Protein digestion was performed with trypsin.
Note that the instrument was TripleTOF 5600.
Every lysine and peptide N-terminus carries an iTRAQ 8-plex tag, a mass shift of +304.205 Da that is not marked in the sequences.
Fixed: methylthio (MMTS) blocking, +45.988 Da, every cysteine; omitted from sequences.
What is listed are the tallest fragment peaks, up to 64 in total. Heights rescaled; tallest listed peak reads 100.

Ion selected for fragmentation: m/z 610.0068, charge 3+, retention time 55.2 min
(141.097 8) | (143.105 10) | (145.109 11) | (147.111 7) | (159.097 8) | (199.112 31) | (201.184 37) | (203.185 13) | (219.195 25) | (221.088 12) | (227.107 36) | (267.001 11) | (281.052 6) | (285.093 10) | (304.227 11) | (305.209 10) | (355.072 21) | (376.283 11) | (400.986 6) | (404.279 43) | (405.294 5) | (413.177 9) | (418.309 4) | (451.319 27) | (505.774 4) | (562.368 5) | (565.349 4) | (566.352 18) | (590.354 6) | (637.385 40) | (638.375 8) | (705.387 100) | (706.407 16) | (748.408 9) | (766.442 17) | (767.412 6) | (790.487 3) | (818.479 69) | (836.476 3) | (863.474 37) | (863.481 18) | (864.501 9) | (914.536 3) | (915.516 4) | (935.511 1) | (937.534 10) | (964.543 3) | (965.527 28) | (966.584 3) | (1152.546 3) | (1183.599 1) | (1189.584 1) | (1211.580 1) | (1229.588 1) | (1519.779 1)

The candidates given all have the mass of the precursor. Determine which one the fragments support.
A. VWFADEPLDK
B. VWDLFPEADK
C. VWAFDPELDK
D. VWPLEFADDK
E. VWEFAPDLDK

Option B. A count of matched b and y ions gives 4 for A, 10 for B, 4 for C, 4 for D and 4 for E.

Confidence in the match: very strong
Interpreted peaks:
- b3+, 705.387
- b4+, 818.479
- b1+, 404.279
- y3+, 637.385
- b5+, 965.527
- y1+, 451.319
- y5+, 863.481
- y2+, 566.352
- a1+, 376.283
- y4-H2O+, 748.408
- b2+, 590.354
- a2+, 562.368
- y6++, 505.774